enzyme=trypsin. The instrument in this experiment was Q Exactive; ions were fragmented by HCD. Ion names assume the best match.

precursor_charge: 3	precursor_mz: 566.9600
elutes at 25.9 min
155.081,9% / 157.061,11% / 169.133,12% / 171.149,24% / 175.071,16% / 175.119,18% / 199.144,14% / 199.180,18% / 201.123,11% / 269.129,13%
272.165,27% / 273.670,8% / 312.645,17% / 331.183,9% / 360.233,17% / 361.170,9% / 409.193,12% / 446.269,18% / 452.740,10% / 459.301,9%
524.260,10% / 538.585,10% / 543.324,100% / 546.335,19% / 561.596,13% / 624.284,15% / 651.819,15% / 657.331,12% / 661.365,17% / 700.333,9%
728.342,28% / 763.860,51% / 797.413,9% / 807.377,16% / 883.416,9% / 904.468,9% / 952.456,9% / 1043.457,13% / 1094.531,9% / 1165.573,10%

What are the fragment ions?
y1: 175.119
y4: 446.269
y5: 543.324
y5^2: 272.165
y9: 1094.531
y10: 1165.573
y11^2: 651.819
y12^2: 700.333
b2: 199.144
b8: 883.416
b9: 1043.457
a2: 171.149
int. PG: 155.081
int. VT: 201.123

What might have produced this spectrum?
VVTPHADYC[Carbamidomethyl]LPGITR
Confidence in the match: 0.99

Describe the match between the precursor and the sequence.
We calculate m/z 566.9593, so the error is +1.3 ppm.

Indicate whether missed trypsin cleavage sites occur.
No site was missed.